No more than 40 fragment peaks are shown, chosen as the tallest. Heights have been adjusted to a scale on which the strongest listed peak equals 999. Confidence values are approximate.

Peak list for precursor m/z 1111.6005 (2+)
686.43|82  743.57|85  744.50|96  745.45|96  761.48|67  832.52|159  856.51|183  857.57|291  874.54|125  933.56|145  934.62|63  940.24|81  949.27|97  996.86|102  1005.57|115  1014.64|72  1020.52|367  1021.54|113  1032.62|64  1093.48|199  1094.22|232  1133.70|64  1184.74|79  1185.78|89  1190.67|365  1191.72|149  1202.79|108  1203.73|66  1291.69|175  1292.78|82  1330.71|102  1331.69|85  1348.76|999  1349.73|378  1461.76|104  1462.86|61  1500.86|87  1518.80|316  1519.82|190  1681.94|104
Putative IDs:
1) VIINTYGIGTGLSTSDQELLK (very high, 99%)
Molecular formula: C98H164N24O34
From protein: VWFA and cache domain-containing protein 1 (CGI_10013134, K1Q5Q0)
Taxon: Magallana gigas
Measured neutral mass: 2221.186 Da
Residues whose order the peaks leave open: V1-I2, N4-T5, D16-K21
Assignments: 745.45 y6, 832.52 y7 +S, 933.56 y8 +T, 1020.52 y9 +S, 1133.70 y10 +L, 1190.67 y11 +G, 1291.69 y12 +T, 1348.76 y13 +G, 1461.76 y14 +I, 1518.80 y15 +G, 1681.94 y16 +Y, 949.27 y18^2+ +NT, 1005.57 y19^2+ +I, 761.48 b7, 874.54 b8 +I, 1032.62 b10 +GT, 1202.79 b12 +GL, 1330.71 y13-H2O, 1500.86 y15-H2O, 940.24 y18-H2O^2+, 686.43 b6-H2O, 743.57 b7-H2O, 744.50 b7-NH3, 856.51 b8-H2O, 857.57 b8-NH3, 1014.64 b10-H2O, 1184.74 b12-H2O, 1185.78 b12-NH3, 934.62 y8 M+1, 1021.54 y9 M+1, 1191.72 y11 M+1, 1203.73 b12 M+1, 1292.78 y12 M+1, 1349.73 y13 M+1, 1462.86 y14 M+1, 1519.82 y15 M+1

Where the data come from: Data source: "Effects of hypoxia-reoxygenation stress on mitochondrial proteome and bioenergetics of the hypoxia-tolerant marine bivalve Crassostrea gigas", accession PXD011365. organism=Magallana gigas. Conditions of this sample: material: gill mitochondria; extract: phosphoprotein-enriched mitochondrial proteins. The enzyme used for digestion was trypsin. Fragments were measured at unit resolution, so match them within 0.5 m/z.